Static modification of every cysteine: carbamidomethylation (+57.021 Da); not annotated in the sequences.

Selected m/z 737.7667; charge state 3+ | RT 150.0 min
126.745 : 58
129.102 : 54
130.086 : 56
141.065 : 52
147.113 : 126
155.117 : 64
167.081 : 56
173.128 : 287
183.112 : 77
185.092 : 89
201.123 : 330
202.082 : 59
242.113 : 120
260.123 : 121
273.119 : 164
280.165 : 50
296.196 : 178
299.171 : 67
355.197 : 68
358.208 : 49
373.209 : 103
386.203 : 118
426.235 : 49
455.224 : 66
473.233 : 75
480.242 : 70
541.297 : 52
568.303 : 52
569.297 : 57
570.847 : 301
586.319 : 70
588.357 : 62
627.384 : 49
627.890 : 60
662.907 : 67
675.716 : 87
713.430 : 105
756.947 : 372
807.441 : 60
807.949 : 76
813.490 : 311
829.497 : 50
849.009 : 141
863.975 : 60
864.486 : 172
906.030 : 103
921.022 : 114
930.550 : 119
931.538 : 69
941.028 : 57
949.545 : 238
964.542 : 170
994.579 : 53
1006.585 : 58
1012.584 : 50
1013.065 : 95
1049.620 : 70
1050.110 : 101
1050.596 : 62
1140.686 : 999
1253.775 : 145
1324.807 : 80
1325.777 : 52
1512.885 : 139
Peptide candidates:
* LSLSNAISTALPLTQLRWVK [99%]
Modifications: none
Chemical formula: C101H171N27O28
Mass error: -0.2 ppm
Organism: Homo sapiens
Order taken from the database: L1-S2, P12-L13, Q15-L16, R17-V19
Peak labels: y9 (1140.686); y13^2 (756.947); b2 (201.123); y14^2 (813.490); y9^2 (570.847); a2 (173.128); y17^2 (949.545); b3-18 (296.196); internal-SNA (273.119); y10 (1253.775); y15^2 (849.009); y13 (1512.885); y1 (147.113); internal-STA (260.123); internal-STA-18 (242.113); y7 (930.550); internal-LSNA (386.203); y12^2 (713.430); internal-AIST (373.209); y16^2 (906.030); y11 (1324.807); b2-18 (183.112); b6 (586.319); internal-NAI (299.171); y11^2 (662.907); y4 (588.357); y10^2 M+1 (627.890); internal-SN (202.082); b6-17 (569.297); y17-17^2 (941.028); y1-17 (130.086); y1-18 (129.102); b6-18 (568.303); y6 (829.497); y10^2 (627.384)

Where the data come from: Sample: Homo sapiens. Experimental condition: material: brain; extract: sarkosyl-insoluble fraction; clinical group: Parkinson's disease; method: label-free LC-MS/MS, Q Exactive Plus. Digestion enzyme: trypsin. Peptide fragmentation: HCD.